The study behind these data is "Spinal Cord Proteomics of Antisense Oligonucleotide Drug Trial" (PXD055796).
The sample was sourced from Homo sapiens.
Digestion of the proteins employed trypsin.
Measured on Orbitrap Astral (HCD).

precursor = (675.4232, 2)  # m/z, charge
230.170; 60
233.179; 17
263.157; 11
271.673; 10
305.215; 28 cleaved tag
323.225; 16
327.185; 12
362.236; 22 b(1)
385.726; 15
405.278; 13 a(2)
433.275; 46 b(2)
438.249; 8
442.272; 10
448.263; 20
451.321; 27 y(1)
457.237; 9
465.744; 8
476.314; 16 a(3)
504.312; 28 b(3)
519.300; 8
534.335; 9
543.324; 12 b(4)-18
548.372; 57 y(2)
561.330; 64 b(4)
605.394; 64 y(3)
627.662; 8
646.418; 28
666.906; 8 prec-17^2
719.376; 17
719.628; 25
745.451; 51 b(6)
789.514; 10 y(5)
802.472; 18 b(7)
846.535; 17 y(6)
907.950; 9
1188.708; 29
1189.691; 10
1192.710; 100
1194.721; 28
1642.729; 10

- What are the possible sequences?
  [TMTpro]-GAAGIAGPK[TMTpro]
Est. probability: 99%

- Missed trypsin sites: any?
  Zero missed sites.

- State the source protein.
  Collagen alpha-1(II) chain (COL2A1, P02458), residues 756 to 764.

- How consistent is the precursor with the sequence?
  Taking 675.4235 as the calculated m/z, the error equals -0.4 ppm.